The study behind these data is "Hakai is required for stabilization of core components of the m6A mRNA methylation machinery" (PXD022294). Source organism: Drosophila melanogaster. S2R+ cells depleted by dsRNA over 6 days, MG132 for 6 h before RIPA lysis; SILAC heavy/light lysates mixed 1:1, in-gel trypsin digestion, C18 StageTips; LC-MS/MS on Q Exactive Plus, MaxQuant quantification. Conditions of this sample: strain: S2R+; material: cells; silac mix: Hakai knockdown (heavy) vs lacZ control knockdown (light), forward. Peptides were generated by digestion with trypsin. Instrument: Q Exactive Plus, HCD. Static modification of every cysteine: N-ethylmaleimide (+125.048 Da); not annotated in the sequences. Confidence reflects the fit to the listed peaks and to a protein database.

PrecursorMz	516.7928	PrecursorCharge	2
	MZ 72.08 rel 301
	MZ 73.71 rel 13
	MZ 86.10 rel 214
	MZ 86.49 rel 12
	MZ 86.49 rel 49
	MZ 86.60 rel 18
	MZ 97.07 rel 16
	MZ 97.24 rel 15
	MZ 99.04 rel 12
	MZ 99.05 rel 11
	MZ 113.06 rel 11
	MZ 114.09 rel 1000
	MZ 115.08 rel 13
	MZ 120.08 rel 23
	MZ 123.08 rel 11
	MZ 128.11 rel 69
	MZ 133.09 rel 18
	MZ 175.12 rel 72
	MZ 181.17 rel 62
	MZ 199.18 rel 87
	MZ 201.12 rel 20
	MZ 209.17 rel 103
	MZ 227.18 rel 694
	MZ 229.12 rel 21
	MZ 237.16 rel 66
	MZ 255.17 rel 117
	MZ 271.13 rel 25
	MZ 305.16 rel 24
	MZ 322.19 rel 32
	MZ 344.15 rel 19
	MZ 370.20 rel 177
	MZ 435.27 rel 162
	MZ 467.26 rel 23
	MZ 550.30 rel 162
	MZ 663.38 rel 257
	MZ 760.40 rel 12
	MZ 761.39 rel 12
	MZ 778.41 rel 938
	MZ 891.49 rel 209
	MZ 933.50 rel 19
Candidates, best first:
1. (ac)-VLDLDLFR [0.99]
Molecular formula: C48H77N11O14; Theoretical neutral mass: 1031.5651 Da; Backbone bonds with an ion: 7 of 7; Protein: serine--tRNA ligase (SerRS, Q9VQL1); Order not shown by the fragments: none
Matched peaks:
- 72.08: V immonium
- 86.10: L/I immonium
- 114.09: a1
- 120.08: F immonium
- 175.12: y1
- 201.12: internal LD-CO
- 227.18: a2
- 229.12: internal LD
- 237.16: b2-H2O
- 255.17: b2
- 305.16: y2-NH3
- 322.19: y2
- 344.15: internal DLD
- 370.20: b3
- 435.27: y3
- 550.30: y4
- 663.38: y5
- 760.40: y6-H2O
- 761.39: y6-NH3
- 778.41: y6
- 891.49: y7